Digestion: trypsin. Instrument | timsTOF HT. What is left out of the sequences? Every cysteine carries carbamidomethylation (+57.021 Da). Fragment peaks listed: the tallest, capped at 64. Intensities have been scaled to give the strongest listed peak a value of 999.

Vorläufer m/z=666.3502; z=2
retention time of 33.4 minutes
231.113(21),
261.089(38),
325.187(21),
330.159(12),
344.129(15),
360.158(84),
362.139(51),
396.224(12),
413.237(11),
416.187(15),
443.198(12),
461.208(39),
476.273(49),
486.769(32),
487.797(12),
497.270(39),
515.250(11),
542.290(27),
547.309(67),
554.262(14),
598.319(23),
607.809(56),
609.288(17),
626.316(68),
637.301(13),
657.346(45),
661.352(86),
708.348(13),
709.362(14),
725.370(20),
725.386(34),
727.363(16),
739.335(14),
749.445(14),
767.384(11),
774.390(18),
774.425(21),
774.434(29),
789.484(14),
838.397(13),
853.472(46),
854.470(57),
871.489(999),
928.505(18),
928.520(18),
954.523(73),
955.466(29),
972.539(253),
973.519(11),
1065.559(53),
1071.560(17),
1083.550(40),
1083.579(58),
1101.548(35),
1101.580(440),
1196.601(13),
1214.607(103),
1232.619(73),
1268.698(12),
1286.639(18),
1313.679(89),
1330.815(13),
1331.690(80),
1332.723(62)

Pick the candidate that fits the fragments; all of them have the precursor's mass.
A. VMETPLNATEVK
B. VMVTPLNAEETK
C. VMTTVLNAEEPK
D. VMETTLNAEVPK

VMETPLNATEVK (A). How many b and y ions match? 12 for A, 3 for B, 3 for C and 9 for D.

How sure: 99%
Marked peaks: y4 476.273, y5 547.309, y6 661.352, y7 774.434, y8 871.489, y9 972.539, y9^2 486.769, y10 1101.580, y11 1232.619, b2 231.113, b3 360.158, b4 461.208, y8-H2O 853.472, y8-NH3 854.470, y9-H2O 954.523, y10-H2O 1083.579, y10-H2O^2 542.290, y11-H2O 1214.607, y11-H2O^2 607.809, b4-H2O 443.198, b7-H2O 767.384, p-H2O^2 657.346, p 1331.690, ME internal 261.089, PLN internal 325.187, MET-H2O internal 344.129, MET internal 362.139, PLNA internal 396.224, PLNAT internal 497.270, PLNATE internal 626.316